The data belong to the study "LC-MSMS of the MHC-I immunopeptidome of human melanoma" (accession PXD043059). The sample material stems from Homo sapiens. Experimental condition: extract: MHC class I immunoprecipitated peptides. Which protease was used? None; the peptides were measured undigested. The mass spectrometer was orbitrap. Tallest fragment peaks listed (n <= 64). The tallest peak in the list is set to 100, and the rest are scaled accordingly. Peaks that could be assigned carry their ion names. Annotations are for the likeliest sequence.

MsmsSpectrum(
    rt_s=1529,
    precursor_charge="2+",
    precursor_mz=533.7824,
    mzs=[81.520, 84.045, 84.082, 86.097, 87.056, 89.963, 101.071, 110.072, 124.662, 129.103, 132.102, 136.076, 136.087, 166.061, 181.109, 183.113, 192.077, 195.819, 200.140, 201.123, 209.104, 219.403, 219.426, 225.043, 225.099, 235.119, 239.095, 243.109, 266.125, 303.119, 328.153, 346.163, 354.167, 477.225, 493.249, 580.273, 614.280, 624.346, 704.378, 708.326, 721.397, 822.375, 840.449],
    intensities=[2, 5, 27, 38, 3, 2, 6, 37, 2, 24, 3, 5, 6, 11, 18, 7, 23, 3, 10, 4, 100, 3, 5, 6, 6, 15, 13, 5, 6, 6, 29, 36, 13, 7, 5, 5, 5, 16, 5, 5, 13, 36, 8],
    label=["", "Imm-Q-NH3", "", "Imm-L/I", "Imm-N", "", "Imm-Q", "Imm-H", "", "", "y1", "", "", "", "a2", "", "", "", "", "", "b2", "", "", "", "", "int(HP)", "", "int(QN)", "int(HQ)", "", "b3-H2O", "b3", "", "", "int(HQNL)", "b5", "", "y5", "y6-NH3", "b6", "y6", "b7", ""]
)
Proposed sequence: AHHPHQNLI
Match confidence: almost certain
Modifications: none
Elemental formula: C47H71N17O12
Theoretical neutral mass: 1065.5468 Da
Error: +3.2 ppm
Bond coverage: 7 of 8
Species: Homo sapiens
Neutral mass: 1065.550 Da
Order not shown by the fragments: A1-H2